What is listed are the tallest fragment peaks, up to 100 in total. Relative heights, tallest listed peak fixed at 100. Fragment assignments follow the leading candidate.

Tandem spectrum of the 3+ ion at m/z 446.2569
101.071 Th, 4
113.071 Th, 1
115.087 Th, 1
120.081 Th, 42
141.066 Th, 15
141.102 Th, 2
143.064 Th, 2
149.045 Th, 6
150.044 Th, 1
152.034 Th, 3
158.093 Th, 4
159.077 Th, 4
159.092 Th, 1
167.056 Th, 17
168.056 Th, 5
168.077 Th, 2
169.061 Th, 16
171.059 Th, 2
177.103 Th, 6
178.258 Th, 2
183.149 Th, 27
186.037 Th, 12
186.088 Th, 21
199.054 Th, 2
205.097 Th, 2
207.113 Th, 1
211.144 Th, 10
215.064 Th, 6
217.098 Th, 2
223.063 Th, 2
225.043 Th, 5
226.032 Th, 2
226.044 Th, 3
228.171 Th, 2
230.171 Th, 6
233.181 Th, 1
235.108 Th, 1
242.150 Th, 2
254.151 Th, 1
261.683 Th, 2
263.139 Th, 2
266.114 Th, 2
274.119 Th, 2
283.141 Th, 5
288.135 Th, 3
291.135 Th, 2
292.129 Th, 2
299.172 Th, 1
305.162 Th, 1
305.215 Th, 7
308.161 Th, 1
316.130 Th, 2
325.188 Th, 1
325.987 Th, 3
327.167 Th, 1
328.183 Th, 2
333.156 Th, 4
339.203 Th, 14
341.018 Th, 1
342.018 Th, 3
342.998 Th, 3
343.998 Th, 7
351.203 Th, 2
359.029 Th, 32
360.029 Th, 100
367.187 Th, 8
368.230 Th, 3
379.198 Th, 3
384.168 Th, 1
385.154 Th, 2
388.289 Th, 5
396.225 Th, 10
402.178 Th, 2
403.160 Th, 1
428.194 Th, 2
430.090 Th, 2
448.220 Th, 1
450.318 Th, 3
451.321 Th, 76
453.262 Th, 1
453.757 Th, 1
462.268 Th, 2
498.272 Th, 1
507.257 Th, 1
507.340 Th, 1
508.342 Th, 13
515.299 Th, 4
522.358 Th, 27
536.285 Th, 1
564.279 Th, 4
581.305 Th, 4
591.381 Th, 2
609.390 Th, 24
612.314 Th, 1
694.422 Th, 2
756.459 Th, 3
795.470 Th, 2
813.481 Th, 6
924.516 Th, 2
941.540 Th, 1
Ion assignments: 101.07: imm(Q) | 120.08: imm(F) | 158.09: a2+ | 168.08: b2-H2O+ | 169.06: b2-NH3+ | 186.09: b2+ | 261.68: y2++ | 266.11: b3-NH3+ | 274.12: internal GFS-H2O | 283.14: b3+ | 292.13: internal GFS | 299.17: internal IQG | 305.22: intact tag | 325.19: internal NPI | 333.16: internal QGF | 339.20: internal PIQ | 368.23: a4+ | 379.20: b4-NH3+ | 396.23: b4+ | 451.32: y1+ | 462.27: y6-H2O++ | 507.26: b5-NH3+ | 522.36: y2+ | 564.28: b6-NH3+ | 581.31: b6+ | 591.38: y3-H2O+ | 609.39: y3+ | 756.46: y4+ | 795.47: y5-H2O+ | 813.48: y5+ | 924.52: y6-NH3+ | 941.54: y6+
Shortlist:
1. ANPIQGFSAK[+304.2071]	near certain, 99%
Modified residues: a TMTpro tag on K10 | Elemental formula: C54[13C]7H98N14[15N]2O17 | Theoretical neutral mass: 1335.7471 Da | Error: +1.3 ppm | Share of listed intensity explained: 44%

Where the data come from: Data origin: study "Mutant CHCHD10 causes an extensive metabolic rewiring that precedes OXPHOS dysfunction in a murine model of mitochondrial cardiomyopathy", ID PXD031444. Species: Mus musculus. Sample conditions: material: heart. Enzyme: trypsin. MS/MS on Orbitrap Fusion Lumos, fragmentation by HCD.